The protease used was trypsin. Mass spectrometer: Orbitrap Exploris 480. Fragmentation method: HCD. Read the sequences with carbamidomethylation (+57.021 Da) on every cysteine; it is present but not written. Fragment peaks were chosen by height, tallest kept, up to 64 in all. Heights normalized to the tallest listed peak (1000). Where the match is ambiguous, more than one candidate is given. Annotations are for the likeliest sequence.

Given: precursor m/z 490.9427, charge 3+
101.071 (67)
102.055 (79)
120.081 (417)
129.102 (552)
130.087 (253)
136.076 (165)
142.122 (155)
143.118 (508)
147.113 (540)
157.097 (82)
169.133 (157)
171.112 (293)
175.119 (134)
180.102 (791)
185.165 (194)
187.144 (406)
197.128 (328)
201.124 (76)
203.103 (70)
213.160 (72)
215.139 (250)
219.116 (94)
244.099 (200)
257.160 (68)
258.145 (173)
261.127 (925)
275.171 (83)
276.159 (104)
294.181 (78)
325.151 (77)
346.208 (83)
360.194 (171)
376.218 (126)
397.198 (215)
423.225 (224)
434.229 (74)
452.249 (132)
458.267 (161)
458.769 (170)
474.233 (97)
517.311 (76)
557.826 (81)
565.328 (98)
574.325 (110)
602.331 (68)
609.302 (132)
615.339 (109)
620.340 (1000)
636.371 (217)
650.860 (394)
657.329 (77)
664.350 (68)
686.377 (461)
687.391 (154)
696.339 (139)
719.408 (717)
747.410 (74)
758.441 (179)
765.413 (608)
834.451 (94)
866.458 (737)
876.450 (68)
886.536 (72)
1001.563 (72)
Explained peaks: y1 (147.113); y2 (275.171); y3 (346.208); y5 (574.325); y7 (758.441); y8 (886.536); y9 (1001.563); y10(2+) (557.826); y11(2+) (615.339); y12(2+) (650.860); y13(2+) (686.377); b2 (171.112); y1-H2O (129.102); y1-NH3 (130.087); y2-H2O (257.160); y2-NH3 (258.145); b5-H2O (452.249); a2 (143.118); imm Q (101.071); imm E (102.055)
Candidate: VAADIDKALEVAQK (99%)
Mods: none; Elemental formula: C64H111N17O22; Intensity explained: 29%